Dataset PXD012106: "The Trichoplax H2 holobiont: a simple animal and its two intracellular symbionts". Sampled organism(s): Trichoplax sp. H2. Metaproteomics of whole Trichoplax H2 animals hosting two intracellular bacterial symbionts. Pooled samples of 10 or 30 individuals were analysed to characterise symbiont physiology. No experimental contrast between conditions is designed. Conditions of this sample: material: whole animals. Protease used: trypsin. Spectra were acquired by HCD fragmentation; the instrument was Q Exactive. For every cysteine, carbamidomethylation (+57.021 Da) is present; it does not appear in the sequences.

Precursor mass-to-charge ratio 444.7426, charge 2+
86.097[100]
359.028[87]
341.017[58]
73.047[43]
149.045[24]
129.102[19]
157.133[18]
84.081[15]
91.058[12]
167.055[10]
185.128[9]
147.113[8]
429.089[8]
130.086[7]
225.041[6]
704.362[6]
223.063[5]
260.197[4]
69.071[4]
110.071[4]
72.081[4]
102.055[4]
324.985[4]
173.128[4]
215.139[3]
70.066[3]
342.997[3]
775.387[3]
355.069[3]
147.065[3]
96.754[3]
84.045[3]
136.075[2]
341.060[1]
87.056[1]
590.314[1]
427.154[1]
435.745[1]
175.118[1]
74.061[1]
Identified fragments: 147.113 y1 +K, 260.197 y2 +L, 590.314 y5 +NSE, 704.362 y6 +N, 775.387 y7 +A, 185.128 b2 +IA, 129.102 y1-H2O, 130.086 y1-NH3, 157.133 a2, 84.045 E-H2O immonium, 84.081 K-NH3 immonium, 86.097 L/I immonium, 87.056 N immonium, 102.055 E immonium
ID: IANNSELK (prob. 99%)
Modified residues: none; Monoisotopic mass: 887.4712 Da; Matched intensity: 40%; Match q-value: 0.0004; Protein match: Uncharacterized protein (TRIADDRAFT_37628, B3RW70); Residues: 187-194; Observed mass: 887.471 Da; Residues whose order the peaks leave open: N4-E6